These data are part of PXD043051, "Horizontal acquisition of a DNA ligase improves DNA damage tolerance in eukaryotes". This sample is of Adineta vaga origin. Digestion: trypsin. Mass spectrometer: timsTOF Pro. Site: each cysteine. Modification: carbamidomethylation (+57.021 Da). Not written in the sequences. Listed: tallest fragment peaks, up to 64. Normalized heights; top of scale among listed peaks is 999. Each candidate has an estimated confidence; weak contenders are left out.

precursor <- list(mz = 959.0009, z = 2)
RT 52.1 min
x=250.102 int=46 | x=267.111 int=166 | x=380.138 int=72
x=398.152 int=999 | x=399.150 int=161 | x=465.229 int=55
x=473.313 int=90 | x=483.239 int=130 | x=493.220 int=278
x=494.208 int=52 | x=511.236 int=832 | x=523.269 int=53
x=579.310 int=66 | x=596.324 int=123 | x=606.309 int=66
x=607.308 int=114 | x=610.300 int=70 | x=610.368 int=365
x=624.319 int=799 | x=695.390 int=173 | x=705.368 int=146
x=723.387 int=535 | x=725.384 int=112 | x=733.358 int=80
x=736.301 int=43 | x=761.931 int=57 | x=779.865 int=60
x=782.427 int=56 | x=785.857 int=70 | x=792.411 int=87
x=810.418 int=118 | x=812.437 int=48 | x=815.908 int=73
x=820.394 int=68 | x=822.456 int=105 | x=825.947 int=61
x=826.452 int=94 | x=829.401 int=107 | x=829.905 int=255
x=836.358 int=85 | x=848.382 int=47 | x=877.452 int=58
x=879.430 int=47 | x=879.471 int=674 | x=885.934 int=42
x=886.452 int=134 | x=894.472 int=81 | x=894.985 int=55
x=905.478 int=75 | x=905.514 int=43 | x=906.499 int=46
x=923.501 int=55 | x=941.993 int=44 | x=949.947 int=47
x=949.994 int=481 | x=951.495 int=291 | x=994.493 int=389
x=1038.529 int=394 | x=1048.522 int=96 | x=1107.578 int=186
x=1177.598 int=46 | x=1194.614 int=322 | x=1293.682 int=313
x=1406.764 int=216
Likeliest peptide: EHMIIVSLDGPDHNVIK [0.99]
Formula: C84H137N23O26S
Calculated monoisotopic mass: 1915.9826 Da
Mass error: +2.4 ppm
Share of listed intensity explained: 80%
Backbone bonds with an ion: 16 of 16
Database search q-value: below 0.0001
Precursor neutral mass: 1915.987 Da
Order taken from the database: none
Peaks accounted for: 267.111 -> b2; 380.138 -> b3-H2O; 398.152 -> b3; 473.313 -> y4; 483.239 -> a4; 493.220 -> b4-H2O; 511.236 -> b4; 596.324 -> a5; 606.309 -> b5-H2O; 610.368 -> y5; 624.319 -> b5; 695.390 -> a6; 705.368 -> b6-H2O; 723.387 -> b6; 725.384 -> y6; 779.865 -> b14++; 782.427 -> a7; 792.411 -> b7-H2O; 810.418 -> b7; 820.394 -> b15-H2O++; 822.456 -> y7; 825.947 -> y15++; 826.452 -> y15++ 13C; 829.401 -> b15++; 879.471 -> y8; 885.934 -> b16++; 894.472 -> y16++; 905.478 -> b8-H2O; 923.501 -> b8; 949.994 -> parent-H2O++; 994.493 -> y9; 1038.529 -> b9; 1107.578 -> y10; 1177.598 -> y11-NH3; 1194.614 -> y11; 1293.682 -> y12; 1406.764 -> y13